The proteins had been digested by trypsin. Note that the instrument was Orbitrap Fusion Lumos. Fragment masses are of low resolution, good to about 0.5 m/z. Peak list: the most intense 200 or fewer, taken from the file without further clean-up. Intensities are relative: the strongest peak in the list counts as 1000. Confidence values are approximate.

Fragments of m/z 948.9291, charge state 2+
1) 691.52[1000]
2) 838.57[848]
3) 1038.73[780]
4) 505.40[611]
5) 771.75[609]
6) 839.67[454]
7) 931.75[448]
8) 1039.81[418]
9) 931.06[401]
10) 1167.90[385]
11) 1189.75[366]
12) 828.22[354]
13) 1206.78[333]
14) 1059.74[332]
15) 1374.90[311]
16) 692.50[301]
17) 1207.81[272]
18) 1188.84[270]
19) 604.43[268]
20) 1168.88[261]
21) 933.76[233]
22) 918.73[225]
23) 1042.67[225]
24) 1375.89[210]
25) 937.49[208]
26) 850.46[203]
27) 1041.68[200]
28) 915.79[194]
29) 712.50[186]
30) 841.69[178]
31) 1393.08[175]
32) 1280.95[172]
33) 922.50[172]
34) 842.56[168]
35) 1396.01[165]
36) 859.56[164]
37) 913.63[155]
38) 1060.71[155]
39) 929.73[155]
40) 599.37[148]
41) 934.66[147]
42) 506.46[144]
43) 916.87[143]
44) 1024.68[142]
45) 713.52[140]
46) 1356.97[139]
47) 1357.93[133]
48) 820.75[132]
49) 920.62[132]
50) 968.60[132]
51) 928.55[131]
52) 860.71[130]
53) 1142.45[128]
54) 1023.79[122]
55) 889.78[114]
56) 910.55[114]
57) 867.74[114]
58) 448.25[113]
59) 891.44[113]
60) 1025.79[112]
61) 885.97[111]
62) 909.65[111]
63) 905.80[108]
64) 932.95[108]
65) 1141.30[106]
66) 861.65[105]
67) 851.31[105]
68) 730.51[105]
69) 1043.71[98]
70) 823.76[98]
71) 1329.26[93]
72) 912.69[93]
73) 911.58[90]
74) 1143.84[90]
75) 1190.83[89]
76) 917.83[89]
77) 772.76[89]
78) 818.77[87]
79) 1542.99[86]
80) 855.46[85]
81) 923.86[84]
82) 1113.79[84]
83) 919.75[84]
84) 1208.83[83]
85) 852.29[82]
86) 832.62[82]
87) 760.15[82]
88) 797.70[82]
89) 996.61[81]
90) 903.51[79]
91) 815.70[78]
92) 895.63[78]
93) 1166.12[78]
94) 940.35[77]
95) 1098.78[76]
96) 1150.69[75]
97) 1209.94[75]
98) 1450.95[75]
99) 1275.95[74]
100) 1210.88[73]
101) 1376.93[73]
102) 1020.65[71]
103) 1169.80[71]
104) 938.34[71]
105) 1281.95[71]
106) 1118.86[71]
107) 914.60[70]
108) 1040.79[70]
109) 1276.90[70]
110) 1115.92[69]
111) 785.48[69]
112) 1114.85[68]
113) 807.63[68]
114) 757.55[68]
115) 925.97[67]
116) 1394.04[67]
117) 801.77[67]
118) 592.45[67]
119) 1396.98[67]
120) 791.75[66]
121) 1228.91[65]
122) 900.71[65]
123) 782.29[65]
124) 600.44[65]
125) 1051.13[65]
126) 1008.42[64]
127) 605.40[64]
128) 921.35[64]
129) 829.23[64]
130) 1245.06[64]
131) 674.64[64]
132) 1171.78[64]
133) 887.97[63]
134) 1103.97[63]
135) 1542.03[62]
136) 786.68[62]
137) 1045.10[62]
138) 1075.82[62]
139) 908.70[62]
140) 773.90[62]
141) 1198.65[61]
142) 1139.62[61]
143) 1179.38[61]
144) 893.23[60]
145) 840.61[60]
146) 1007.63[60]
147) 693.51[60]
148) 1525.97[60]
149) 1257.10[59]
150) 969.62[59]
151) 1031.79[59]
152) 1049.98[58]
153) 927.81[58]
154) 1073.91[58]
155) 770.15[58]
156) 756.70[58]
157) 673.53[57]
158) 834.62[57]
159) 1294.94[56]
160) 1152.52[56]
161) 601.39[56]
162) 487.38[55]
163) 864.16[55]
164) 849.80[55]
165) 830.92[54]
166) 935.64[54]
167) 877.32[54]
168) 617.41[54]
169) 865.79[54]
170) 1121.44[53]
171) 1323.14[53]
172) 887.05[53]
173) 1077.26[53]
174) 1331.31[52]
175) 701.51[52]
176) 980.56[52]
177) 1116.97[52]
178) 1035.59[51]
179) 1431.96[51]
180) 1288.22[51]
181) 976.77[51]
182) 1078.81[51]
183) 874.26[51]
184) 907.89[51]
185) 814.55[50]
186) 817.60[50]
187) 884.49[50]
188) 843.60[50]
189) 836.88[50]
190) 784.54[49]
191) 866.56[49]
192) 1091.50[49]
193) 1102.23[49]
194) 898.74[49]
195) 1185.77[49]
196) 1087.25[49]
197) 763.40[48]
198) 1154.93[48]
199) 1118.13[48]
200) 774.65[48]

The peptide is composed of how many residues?
17 residues in total.

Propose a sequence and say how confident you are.
ENEEDLESLFSVGGTDR [99%]

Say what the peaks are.
448.25 = y4; 505.40 = y5; 604.43 = y6; 691.52 = y7; 838.57 = y8; 1038.73 = y10; 1167.90 = y11; 1280.95 = y12; 617.41 = b5; 730.51 = b6; 859.56 = b7; 1059.74 = b9; 1206.78 = b10; 487.38 = y5-18; 673.53 = y7-18; 1020.65 = y10-18; 1150.69 = y11-17; 599.37 = b5-18; 712.50 = b6-18; 928.55 = b8-18; 1041.68 = b9-18; 506.46 = y5 iso1; 605.40 = y6 iso1; 692.50 = y7 iso1; 839.67 = y8 iso1; 1039.81 = y10 iso1; 1060.71 = b9 iso1; 1168.88 = y11 iso1; 1207.81 = b10 iso1; 1281.95 = y12 iso1